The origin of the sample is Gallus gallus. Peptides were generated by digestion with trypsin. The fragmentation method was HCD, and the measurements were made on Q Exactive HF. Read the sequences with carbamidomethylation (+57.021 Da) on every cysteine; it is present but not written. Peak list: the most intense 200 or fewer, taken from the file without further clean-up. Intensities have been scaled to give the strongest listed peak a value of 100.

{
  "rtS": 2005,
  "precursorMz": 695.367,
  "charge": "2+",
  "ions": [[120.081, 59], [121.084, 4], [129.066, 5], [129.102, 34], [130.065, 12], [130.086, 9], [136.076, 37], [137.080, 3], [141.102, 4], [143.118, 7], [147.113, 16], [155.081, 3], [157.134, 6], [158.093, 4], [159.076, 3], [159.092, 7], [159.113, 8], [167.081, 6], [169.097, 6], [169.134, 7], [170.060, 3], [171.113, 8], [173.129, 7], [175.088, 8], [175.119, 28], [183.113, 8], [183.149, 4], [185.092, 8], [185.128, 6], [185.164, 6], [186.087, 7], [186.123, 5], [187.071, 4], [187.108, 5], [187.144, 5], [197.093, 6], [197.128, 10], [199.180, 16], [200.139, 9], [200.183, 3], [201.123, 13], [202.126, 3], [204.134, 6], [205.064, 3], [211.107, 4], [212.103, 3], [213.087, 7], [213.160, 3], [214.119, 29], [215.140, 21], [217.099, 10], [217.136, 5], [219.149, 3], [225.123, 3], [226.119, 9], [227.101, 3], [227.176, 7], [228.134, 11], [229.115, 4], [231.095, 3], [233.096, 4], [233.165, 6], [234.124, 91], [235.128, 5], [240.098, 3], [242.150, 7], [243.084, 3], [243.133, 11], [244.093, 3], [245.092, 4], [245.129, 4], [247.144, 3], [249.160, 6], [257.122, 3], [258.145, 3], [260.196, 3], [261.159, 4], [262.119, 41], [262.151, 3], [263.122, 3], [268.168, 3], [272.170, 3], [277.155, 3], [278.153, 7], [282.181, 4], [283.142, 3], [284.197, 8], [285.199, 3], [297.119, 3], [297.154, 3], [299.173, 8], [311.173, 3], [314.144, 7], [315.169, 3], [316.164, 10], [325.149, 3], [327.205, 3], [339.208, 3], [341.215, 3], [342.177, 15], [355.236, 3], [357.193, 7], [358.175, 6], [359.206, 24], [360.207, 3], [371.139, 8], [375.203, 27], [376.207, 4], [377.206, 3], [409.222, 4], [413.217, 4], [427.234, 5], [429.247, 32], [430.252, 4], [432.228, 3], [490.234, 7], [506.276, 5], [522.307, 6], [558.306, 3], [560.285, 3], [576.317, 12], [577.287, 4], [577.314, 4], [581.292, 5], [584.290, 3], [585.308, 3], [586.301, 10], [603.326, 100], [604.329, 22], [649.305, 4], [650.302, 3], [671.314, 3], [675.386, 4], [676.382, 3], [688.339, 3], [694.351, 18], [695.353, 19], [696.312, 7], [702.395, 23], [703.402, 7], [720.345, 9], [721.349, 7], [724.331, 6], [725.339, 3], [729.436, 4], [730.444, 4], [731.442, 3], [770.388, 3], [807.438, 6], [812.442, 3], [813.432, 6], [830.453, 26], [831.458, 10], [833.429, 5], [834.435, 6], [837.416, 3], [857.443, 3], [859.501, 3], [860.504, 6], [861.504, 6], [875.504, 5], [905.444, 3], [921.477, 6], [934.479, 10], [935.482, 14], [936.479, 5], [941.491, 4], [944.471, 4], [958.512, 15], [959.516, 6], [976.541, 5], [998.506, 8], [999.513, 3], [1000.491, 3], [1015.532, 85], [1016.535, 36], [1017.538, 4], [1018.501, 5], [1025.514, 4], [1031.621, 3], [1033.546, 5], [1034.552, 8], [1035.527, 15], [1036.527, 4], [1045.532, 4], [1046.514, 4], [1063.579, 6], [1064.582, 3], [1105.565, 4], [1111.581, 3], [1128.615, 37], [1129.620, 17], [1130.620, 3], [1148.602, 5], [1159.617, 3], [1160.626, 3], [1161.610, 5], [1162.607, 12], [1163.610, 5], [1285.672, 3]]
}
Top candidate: NFLGQQVPFPSR
Confidence: near certain, 99%
Modifications: none | Calculated mass: 1388.7201 Da | Explained intensity: 51% | Protein match: 3-hydroxyacyl-CoA dehydrogenase type-2 (HSD17B10, A0A8V0X2T8) | Protein positions: 375-386 | Taxon: Gallus gallus | Measured neutral mass: 1388.719 Da
Interpreted peaks:
- 175.119: y1 +R
- 262.151: y2 +S
- 359.206: y3 +P
- 506.276: y4 +F
- 603.326: y5 +P
- 702.395: y6 +V
- 830.453: y7 +Q
- 958.512: y8 +Q
- 1015.532: y9 +G
- 1128.615: y10 +L
- 262.119: b2 +NF
- 375.203: b3 +L
- 432.228: b4 +G
- 560.285: b5 +Q
- 688.339: b6 +Q
- 158.093: y1-NH3
- 342.177: y3-NH3
- 586.301: y5-NH3
- 812.442: y7-H2O
- 813.432: y7-NH3
- 941.491: y8-NH3
- 998.506: y9-NH3
- 245.092: b2-NH3
- 357.193: b3-H2O
- 358.175: b3-NH3
- 671.314: b6-NH3
- 770.388: b7-NH3
- 234.124: a2
- 143.118: int(LG-CO)
- 167.081: int(PS-H2O)
- 169.134: int(VP-CO)
- 171.113: int(LG)
- 185.092: int(PS)
- 186.087: int(GQ)
- 197.128: int(VP)
- 200.139: int(QV-CO)
- 217.136: int(PF-CO)
- 228.134: int(QV)
- 233.165: int(FL-CO)
- 245.129: int(PF)
- 257.122: int(QQ)
- 261.159: int(FL)
- 299.173: int(LGQ)
- 314.144: int(GQQ)
- 413.217: int(GQQV)
- 427.234: int(LGQQ)
- 120.081: F immonium
- 121.084: F immonium 13C
- 235.128: a2 13C
- 263.122: b2 13C
- 360.207: y3 13C
- 376.207: b3 13C
- 604.329: y5 13C
- 703.402: y6 13C
- 831.458: y7 13C
- 959.516: y8 13C
- 999.513: y9-NH3 13C
- 1016.535: y9 13C
- 1017.538: y9 13C2
- 1129.620: y10 13C
- 1130.620: y10 13C2